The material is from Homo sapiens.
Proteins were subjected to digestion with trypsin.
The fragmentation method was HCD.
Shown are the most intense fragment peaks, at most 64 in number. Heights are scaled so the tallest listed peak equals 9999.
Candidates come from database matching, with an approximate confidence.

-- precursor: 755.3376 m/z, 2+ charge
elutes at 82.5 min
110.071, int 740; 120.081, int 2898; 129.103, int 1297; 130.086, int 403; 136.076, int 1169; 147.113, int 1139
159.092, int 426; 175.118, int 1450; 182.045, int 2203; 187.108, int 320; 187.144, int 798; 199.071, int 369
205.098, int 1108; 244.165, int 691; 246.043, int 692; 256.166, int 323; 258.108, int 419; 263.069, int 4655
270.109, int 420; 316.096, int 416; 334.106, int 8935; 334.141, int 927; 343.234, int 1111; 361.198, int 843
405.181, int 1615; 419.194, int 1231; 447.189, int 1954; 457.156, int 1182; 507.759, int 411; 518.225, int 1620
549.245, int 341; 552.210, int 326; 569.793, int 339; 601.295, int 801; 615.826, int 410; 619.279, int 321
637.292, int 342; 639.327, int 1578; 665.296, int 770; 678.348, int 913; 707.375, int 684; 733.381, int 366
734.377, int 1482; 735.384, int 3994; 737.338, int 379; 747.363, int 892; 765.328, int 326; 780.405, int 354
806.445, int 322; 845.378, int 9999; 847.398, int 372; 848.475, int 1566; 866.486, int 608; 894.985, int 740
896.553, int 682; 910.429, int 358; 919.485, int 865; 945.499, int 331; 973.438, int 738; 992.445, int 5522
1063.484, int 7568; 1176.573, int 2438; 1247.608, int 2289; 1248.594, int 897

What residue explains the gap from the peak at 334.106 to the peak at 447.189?
The gap is 113.083, which matches leucine or isoleucine (L/I), residue mass 113.084.

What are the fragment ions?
[(120.08, "imm. F"), (159.09, "imm. W"), (175.12, "y_1"), (199.07, "b_2-CH4SO"), (256.17, "int(ALA)"), (263.07, "b_2"), (270.11, "b_3-CH4SO"), (316.10, "b_3-H2O"), (334.11, "b_3"), (361.20, "y_2"), (419.19, "a_4"), (447.19, "b_4"), (518.23, "b_5"), (601.30, "b_6-CH4SO"), (619.28, "y_4"), (665.30, "b_6"), (845.38, "y_6"), (992.45, "y_7"), (1063.48, "y_8"), (1176.57, "y_9"), (1247.61, "y_10")]

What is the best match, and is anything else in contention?
DM(+15.99)ALAFPEEEWR
How sure: 99%

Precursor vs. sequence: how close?
Error in ppm: 0.0 (calculated m/z 755.3376).

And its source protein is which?
Zinc finger and SCAN domain-containing protein 25 (ZSCAN25, Q6NSZ9), residues 234 to 245.

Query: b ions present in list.
b2, b3, b4, b5 and b6.

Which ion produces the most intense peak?
The m/z 845.378 peak is y_6, meaning the last 6 residues (PEEEWR), charge 1+.